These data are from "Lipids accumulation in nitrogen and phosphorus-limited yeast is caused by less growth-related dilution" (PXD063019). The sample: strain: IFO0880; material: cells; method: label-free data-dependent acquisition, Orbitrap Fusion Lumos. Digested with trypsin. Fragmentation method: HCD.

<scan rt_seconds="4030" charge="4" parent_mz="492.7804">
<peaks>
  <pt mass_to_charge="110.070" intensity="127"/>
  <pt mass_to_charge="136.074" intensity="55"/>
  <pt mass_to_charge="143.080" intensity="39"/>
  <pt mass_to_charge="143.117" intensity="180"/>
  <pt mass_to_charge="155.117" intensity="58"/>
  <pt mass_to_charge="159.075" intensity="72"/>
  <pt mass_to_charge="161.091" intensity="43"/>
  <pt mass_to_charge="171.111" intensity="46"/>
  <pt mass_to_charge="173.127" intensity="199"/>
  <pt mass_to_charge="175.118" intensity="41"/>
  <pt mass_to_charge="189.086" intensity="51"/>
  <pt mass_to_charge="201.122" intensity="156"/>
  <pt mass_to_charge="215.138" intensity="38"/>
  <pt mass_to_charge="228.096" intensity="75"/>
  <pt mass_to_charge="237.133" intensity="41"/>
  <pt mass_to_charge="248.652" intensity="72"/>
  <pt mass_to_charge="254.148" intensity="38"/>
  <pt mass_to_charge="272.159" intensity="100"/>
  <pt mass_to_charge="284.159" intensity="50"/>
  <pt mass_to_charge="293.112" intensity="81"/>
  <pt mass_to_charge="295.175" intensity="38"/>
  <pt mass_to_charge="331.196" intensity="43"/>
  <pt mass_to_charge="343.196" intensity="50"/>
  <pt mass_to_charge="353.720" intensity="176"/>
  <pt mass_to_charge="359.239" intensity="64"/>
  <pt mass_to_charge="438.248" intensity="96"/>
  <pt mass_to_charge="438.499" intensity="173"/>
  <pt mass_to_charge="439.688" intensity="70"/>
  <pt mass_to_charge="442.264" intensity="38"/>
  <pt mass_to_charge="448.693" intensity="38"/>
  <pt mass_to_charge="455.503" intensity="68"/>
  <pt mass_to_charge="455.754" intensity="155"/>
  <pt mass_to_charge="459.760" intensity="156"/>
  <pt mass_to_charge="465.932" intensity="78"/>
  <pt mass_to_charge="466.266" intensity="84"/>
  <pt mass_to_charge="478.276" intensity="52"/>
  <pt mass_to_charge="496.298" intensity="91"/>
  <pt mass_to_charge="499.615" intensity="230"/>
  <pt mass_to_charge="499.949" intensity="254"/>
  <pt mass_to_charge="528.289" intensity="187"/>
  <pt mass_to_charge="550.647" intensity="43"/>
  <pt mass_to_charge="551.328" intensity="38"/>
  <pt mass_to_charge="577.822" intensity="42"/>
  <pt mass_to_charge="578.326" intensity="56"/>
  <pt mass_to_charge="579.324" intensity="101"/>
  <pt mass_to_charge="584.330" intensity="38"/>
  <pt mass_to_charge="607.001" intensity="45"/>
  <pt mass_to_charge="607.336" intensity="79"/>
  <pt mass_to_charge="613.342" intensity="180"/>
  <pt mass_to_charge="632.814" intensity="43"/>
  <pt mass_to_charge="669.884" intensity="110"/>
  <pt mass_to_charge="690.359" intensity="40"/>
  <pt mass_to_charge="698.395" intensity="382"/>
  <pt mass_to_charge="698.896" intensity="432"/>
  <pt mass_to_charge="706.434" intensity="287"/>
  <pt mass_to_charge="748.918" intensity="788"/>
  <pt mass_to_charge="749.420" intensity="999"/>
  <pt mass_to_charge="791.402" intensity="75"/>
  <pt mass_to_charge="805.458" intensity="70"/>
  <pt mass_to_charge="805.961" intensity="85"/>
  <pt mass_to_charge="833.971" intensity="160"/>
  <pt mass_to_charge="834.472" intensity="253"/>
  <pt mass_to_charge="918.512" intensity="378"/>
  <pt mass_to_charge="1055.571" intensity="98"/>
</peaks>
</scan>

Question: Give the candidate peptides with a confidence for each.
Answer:
  LSTGITGLAVHPDPLHALR - 99%

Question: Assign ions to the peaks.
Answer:
749.42: y(14)^2 13C
748.92: y(14)^2
698.90: y(13)^2 13C
698.40: y(13)^2
918.51: y(8)
706.43: y(6)
499.95: y(14)^3 13C
834.47: y(16)^2 13C
499.62: y(14)^3
173.13: a(2)
528.29: y(9)^2
613.34: y(11)^2
143.12: internal GI-CO
353.72: y(6)^2
833.97: y(16)^2
459.76: y(8)^2
201.12: b(2)
110.07: immonium H
669.88: y(12)^2
272.16: internal TGI
1055.57: y(9)
496.30: y(4)
805.96: y(15)^2 13C
466.27: y(13)^3 13C
465.93: y(13)^3
159.08: internal TG
248.65: y(4)^2
805.46: y(15)^2
359.24: y(3)
578.33: y(10)^2 13C
189.09: internal ST
284.16: b(3)-H2O
343.20: internal TGLA
171.11: internal GI
161.09: internal ST-CO
577.82: y(10)^2
175.12: y(1)
237.13: internal VH
254.15: internal TGI-H2O
215.14: internal IT

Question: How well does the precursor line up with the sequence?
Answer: The mass error is -1.4 ppm, as the calculated m/z is 492.7811.